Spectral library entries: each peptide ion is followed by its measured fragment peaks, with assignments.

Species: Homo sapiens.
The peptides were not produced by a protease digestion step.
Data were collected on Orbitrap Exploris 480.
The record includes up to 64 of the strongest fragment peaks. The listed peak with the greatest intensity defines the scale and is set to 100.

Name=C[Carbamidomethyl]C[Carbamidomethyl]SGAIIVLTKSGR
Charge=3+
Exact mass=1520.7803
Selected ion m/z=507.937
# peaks
102.055 16;
111.044 11;
116.071 13;
120.081 21;
127.039 19;
129.102 47;
133.043 37 "a1+";
136.076 34;
137.060 15;
138.092 11;
139.051 13;
145.050 10;
146.081 28;
160.043 26;
163.039 25;
163.124 12;
166.086 30;
177.055 16;
178.053 31;
178.066 34;
182.081 23;
204.064 21;
210.026 69;
211.009 27;
244.097 30;
246.088 46;
264.099 14;
274.661 11 "y5++";
304.043 11;
316.121 22;
319.173 21 "y3+";
321.069 25 "b2+";
325.117 14;
329.182 18 "internal-SGAI";
331.204 20 "y6++";
332.147 13;
345.142 13;
355.121 13;
366.132 10;
380.738 26 "y7++";
407.253 18;
431.205 10;
437.281 25 "y8++";
442.269 11;
447.269 29 "y4+";
471.927 15;
472.268 11;
480.273 45;
490.151 24;
493.823 20 "y9++";
501.932 42 "p-H2O+++";
536.160 25 "b5+";
548.316 98 "y5+";
557.852 37 "y11++";
601.368 98 "y12++";
623.214 21;
649.243 55 "b6+";
661.401 100 "y6+";
681.386 23 "y13++";
760.468 88 "y7+";
762.328 40 "b7+";
787.399 10;
861.394 13 "b8+";
873.550 43 "y8+"
END
How sure: very strong